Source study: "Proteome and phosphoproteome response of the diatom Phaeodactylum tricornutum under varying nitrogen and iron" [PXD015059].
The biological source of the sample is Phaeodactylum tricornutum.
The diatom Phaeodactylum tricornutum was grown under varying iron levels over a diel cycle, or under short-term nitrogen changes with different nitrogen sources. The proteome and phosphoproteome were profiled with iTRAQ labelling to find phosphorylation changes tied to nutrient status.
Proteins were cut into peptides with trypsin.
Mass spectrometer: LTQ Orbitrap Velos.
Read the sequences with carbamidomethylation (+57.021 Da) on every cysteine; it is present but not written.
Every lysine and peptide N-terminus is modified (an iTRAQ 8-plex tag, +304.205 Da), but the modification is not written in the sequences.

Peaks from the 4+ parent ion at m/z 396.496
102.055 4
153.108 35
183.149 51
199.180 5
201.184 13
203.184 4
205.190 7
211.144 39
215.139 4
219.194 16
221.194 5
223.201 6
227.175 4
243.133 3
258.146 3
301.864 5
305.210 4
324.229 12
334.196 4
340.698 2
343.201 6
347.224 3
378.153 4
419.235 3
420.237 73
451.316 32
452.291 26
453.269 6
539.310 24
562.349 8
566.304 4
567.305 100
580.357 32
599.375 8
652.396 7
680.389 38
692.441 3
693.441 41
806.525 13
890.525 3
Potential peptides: {"DFLPLLEK": "almost certain"}
Formula: C61[13C]14H123N15[15N]2O19; Monoisotopic mass: 1581.9592 Da; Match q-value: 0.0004; Protein's organism: Phaeodactylum tricornutum; Observed mass: 1581.955 Da
Fragment matches: 102.055 = Imm-E, 183.149 = int. LP-CO, 199.180 = int. LL-CO, 211.144 = int. LP, 215.139 = int. LE-CO, 227.175 = int. LL, 243.133 = int. LE, 305.210 = tag ion, 324.229 = int. LPL, 347.224 = y3++, 420.237 = b1, 451.316 = y1, 452.291 = y5++, 453.269 = int. PLLE, 539.310 = a2, 562.349 = y2-H2O, 567.305 = b2, 580.357 = y2, 652.396 = a3, 680.389 = b3, 693.441 = y3, 806.525 = y4, 890.525 = b5